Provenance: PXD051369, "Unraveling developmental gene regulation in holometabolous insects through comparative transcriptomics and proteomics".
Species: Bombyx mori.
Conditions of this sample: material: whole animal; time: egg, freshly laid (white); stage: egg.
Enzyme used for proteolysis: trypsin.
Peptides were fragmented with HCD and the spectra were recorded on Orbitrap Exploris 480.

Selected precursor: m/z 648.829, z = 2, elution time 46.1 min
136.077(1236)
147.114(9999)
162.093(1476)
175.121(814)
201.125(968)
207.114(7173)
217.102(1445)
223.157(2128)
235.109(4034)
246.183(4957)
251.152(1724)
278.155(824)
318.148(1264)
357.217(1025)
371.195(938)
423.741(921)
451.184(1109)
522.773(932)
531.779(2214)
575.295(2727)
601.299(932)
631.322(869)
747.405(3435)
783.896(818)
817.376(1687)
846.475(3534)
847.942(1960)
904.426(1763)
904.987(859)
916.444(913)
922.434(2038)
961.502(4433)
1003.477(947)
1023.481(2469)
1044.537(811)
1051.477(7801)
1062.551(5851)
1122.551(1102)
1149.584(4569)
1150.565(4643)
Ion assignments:
mz,ion
147.114,y1
201.125,internal-VT
207.114,a2
217.102,b2-18
235.109,b2
246.183,y2
318.148,b3-18
357.217,y3-18
423.741,y7^2+
451.184,b4
522.773,y9-18^2+
531.779,y9^2+
575.295,y10^2+
747.405,y6
846.475,y7
904.426,b8-18
922.434,b8
961.502,y8
1023.481,a9
1044.537,y9-18
1051.477,b9
1062.551,y9
1149.584,y10
Plausible peptides:
- FSTDVTRDEVK [99%]
PTMs: none; Calculated monoisotopic mass: 1295.6357 Da; Cleavages seen: 8 of 10; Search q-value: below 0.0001; Protein match: glutamate dehydrogenase [NAD(P)(+)] (692939, Q2F5R4); Protein positions: 148-158; Residues the ladder does not order: T6-D8